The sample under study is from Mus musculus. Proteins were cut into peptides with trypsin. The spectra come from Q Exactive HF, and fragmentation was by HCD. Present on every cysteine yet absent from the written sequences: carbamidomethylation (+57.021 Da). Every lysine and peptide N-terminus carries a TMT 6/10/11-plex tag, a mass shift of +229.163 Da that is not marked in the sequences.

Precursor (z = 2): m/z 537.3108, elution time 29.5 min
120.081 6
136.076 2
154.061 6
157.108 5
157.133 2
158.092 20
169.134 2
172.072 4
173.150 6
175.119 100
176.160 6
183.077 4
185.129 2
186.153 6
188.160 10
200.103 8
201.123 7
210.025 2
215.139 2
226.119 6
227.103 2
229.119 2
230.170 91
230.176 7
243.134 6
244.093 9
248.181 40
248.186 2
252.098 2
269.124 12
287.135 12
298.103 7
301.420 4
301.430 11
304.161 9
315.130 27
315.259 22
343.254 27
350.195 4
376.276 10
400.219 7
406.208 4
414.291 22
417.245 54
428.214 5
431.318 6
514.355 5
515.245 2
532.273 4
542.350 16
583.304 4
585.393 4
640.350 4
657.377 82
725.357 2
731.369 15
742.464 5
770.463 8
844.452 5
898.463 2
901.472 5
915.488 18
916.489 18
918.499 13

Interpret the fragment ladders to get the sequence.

Neutral mass 1072.607 Da (precursor m/z 537.3108, 2+).

Stepping through the y ions from the C-terminus, beginning from water plus a proton (19.018):
y1 175.119: +156.101 = R
y2 304.161: +129.042 = E
y3 417.245: +113.084 = L/I
y4 532.273: +115.028 = D
y6 731.369: +199.096 = a gap consistent with A + Q
The last y ion falls 342.25 short of MH+, which corresponds to L/I with the terminal +229.16

b series, read from the N-terminus, starting from a proton (1.007):
b1 343.254: +342.247 = L/I with the terminal +229.16
b2 414.291: +71.037 = A
b3 542.350: +128.059 = Q
b4 657.377: +115.027 = D
b5 770.463: +113.086 = L/I
Beyond the last b ion, up to the whole peptide (MH+, less water): 285.14 = a gap consistent with E + R, or V + W

The matched sequence, IAQDIER, has a theoretical mass of 1072.608 Da. The mass differences alone cannot distinguish L from I.

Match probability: 0.99
Peak annotations: y1-18 = 157.11, y1-17 = 158.09, y1 = 175.12, internal AQ = 200.10, internal DI-28 = 201.12, internal IE-28 = 215.14, internal DI = 229.12, whole tag = 230.17, internal IE = 243.13, internal QD = 244.09, y2-17 = 287.14, y2 = 304.16, internal AQD = 315.13, a1 = 315.26, b1 = 343.25, y3-17 = 400.22, b2 = 414.29, y3 = 417.25, internal AQDI = 428.21, a3 = 514.36, y4-17 = 515.25, y4 = 532.27, b3 = 542.35, b4-17 = 640.35, b4 = 657.38, y6 = 731.37, a5 = 742.46, b5 = 770.46